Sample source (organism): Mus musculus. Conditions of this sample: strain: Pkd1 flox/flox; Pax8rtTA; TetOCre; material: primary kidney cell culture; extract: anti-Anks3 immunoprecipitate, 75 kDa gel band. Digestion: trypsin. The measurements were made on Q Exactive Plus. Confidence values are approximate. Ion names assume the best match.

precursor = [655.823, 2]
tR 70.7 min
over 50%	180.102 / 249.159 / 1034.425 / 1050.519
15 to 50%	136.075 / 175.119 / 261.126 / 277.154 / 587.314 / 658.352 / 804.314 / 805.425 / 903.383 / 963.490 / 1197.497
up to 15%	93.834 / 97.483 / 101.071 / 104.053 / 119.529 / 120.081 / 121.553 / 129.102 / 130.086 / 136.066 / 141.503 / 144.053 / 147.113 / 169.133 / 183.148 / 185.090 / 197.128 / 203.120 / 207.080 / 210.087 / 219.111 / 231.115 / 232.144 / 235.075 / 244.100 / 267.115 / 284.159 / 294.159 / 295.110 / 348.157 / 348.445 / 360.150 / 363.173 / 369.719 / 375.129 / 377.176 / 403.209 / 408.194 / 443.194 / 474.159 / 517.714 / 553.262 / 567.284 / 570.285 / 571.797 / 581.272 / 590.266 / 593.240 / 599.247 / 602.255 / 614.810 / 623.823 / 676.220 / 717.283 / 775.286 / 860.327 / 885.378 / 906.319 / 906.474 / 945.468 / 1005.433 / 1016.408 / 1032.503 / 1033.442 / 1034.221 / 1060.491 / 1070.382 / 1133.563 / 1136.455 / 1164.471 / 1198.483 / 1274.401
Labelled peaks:
* 175.119 = y1
* 377.176 = y3
* 587.314 = y5
* 658.352 = y6
* 805.425 = y7
* 403.209 = y7 2+
* 906.474 = y8
* 963.490 = y9
* 1050.519 = y10
* 261.126 = b2
* 348.157 = b3
* 360.150 = y3-NH3
* 570.285 = y5-NH3
* 945.468 = y9-H2O
* 1032.503 = y10-H2O
* 1133.563 = y11-CH4SO
* 590.266 = y11-H2O 2+
* 197.128 = b2-CH4SO
* 284.159 = b3-CH4SO
* 623.823 = precursor-CH4SO 2+
* 104.053 = M immonium
* 120.081 = F immonium
Top hit: IM(ox)SGTFAPISDR (near certain, 99%)
Chemical formula: C56H91N15O19S
Calculated monoisotopic mass: 1309.6336 Da
Matched intensity: 36%
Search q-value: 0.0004
Taxon: Mus musculus
Stretches of unproven order: I1-M2, P8-I9, S10-D11